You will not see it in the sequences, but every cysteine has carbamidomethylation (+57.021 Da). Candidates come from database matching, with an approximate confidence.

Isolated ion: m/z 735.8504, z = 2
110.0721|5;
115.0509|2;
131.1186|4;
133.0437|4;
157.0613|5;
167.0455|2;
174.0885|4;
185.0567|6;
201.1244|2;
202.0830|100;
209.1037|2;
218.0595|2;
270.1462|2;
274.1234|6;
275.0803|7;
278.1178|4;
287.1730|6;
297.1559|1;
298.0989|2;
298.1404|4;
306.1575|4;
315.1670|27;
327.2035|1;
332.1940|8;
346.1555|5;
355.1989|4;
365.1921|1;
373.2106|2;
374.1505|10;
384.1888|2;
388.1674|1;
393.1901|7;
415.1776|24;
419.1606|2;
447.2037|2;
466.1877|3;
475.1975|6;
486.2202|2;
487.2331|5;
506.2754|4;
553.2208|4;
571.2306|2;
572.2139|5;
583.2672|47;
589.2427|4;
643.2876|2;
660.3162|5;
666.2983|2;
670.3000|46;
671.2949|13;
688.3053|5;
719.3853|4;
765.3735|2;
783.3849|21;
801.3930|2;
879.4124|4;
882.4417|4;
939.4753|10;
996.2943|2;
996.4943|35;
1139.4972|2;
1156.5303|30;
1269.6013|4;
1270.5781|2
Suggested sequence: SNICGGVISPAHCV
Certainty: 99%
Modifications: only the fixed ones
Chemical formula: C60H99N19O20S2
Order not shown by the fragments: S1-N2, C13-V14
Fragment matches:
- 278.1178: y2
- 415.1776: y3
- 486.2202: y4
- 583.2672: y5
- 670.3000: y6
- 783.3849: y7
- 939.4753: y9
- 996.4943: y10
- 1156.5303: y11
- 1269.6013: y12
- 202.0830: b2
- 315.1670: b3
- 475.1975: b4
- 589.2427: b6
- 688.3053: b7
- 801.3930: b8
- 765.3735: y7-H2O
- 185.0567: b2-NH3
- 297.1559: b3-H2O
- 298.1404: b3-NH3
- 571.2306: b6-H2O
- 572.2139: b6-NH3
- 174.0885: a2
- 287.1730: a3
- 447.2037: a4
- 660.3162: a7
- 115.0509: internal GG
- 201.1244: internal IS
- 209.1037: internal AH
- 218.0595: internal CG
- 274.1234: internal IC
- 275.0803: internal CGG
- 298.0989: internal HC
- 306.1575: internal PAH
- 327.2035: internal GGVI
- 374.1505: internal CGGV
- 388.1674: internal NIC
- 393.1901: internal SPAH
- 466.1877: internal PAHC
- 110.0721: H immonium
- 133.0437: C(cam) immonium

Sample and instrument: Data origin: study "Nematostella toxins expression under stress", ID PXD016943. Sample from Nematostella vectensis. Sample conditions: material: whole polyps (3 females pooled); strain: North Carolina population; treatment: control (20 °C, normal conditions). Digestion was done with trypsin. MS/MS on Q Exactive, fragmentation by HCD.